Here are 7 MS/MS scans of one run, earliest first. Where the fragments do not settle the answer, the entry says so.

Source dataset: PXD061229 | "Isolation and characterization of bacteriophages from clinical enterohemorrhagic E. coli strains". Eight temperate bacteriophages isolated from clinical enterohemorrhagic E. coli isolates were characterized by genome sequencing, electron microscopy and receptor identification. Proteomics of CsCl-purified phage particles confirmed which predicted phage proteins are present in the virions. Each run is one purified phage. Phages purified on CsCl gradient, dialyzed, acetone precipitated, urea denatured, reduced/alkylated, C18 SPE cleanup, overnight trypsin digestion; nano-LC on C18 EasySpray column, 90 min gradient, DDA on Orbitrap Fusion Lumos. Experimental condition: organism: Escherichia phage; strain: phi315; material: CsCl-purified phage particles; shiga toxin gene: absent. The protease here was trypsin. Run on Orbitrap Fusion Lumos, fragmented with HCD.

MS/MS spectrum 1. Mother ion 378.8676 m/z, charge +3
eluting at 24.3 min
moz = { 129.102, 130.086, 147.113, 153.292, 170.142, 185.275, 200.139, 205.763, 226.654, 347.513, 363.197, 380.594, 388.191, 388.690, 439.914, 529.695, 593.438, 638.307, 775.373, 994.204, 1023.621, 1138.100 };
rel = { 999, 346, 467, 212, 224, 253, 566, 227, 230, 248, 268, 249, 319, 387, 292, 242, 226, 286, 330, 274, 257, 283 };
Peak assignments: -
Candidates, best first: no confident match

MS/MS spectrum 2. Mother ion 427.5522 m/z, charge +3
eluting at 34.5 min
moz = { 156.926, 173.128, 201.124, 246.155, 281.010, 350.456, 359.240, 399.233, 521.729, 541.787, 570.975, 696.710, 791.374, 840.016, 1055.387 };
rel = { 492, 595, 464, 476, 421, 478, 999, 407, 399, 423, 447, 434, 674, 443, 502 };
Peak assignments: y(2) at 246.155; y(3) at 359.240; b(3) at 399.233; b(6) at 791.374
Candidates, best first:
#1 RLEYNDMLAR [fairly high, 85%]
Mods: none; Calculated monoisotopic mass: 1279.6343 Da; Error: +0.4 ppm; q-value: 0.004

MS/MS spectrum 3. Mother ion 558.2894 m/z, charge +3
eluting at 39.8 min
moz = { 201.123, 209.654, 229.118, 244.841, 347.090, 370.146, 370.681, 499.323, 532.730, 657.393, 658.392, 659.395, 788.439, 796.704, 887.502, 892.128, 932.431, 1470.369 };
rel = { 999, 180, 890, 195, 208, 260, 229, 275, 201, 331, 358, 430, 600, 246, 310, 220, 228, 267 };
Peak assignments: -
Candidates, best first: no peptide assigned

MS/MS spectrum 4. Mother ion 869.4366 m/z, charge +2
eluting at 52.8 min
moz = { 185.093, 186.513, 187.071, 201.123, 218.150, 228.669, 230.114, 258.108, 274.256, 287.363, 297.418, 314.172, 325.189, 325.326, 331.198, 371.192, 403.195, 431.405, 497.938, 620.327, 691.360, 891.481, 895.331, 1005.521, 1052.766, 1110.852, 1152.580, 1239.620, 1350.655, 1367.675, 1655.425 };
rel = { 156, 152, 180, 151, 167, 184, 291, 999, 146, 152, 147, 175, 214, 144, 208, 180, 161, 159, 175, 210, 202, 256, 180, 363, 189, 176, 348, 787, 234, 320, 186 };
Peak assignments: y(2) at 218.150; y(6) at 620.327; y(7) at 691.360; y(9) at 891.481; y(10) at 1005.521; y(11) at 1152.580; y(12) at 1239.620; y(13) at 1367.675; b(2) at 187.071; b(3) at 258.108; b(4) at 371.192; y(2)-NH3 at 201.123; y(13)-NH3 at 1350.655; a(3) at 230.114
Candidates, best first:
#1 ADALQSFNSLADSSLAK [high, 99%]
Mods: none; Calculated monoisotopic mass: 1736.8581 Da; Error: +0.3 ppm; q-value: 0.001

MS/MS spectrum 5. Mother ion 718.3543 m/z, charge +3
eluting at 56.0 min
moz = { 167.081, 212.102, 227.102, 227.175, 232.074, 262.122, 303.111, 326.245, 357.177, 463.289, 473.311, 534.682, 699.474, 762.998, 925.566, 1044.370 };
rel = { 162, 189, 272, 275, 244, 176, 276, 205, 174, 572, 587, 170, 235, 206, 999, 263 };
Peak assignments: y(6) at 699.474; y(8) at 925.566; y(8)++ at 463.289; b(2) at 232.074; b(3) at 303.111; b(9) at 1044.370; internal PE at 227.102; internal DQL at 357.177
Candidates, best first:
#1 AC(cam)AYYDGDQLAPEVIQVLK [fairly high, 90%]
Mods: carbamidomethylation on C2; Calculated monoisotopic mass: 2152.0511 Da; Error: -4.6 ppm; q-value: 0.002

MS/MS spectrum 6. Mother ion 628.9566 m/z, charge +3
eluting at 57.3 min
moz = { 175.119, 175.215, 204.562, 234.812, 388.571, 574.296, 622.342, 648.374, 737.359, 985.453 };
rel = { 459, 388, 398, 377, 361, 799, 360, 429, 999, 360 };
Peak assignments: y(1) at 175.119; y(5) at 574.296; y(6) at 737.359; b(8) at 985.453
Candidates, best first:
#1 WPLAELC(cam)DYYNDAVR [medium, 80%]

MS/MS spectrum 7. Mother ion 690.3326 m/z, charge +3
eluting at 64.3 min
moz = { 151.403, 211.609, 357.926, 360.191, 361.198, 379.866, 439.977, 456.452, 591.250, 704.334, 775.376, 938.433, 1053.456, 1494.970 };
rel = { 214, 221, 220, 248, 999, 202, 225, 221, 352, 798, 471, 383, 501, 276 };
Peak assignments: y(2) at 361.198; y(4) at 591.250; y(5) at 704.334; y(6) at 775.376; y(7) at 938.433; y(8) at 1053.456
Candidates, best first:
#1 ATFPGMAQVIDYAIDDWR [fairly high, 90%]
Mods: none; Calculated monoisotopic mass: 2067.9724 Da; Error: +1.7 ppm; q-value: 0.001